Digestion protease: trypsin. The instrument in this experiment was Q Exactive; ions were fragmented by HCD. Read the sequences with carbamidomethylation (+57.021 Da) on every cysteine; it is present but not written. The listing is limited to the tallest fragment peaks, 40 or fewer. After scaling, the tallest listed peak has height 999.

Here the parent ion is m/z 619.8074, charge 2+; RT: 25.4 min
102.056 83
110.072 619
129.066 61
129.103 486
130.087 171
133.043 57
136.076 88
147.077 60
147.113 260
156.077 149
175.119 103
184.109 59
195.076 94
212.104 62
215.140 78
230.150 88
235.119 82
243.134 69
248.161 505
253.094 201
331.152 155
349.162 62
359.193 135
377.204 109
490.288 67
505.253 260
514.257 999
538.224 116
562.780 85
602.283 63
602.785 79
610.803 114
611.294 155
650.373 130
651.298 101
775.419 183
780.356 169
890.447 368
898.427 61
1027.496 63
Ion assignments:
147.113,y1
248.161,y2
377.204,y3
490.288,y4
775.419,y7
890.447,y8
514.257,y9²⁺
562.780,y10²⁺
212.104,b2
349.162,b3
129.103,y1-H2O
130.087,y1-NH3
230.150,y2-H2O
359.193,y3-H2O
505.253,y9-H2O²⁺
195.076,b2-NH3
331.152,b3-H2O
184.109,a2
610.803,parent-H2O²⁺
611.294,parent-NH3²⁺
215.140,int IE-CO
235.119,int PH
243.134,int IE
253.094,int HN(deam)
102.056,imm(E)
110.072,imm(H)
Likeliest peptide: NPHN(deam)GEVIETK (0.99)
Modifications: deamidation on N4; Formula: C52H83N15O20; Precursor mass error: +5.1 ppm; Share of listed intensity explained: 81%; Cleavages seen: 8 of 10; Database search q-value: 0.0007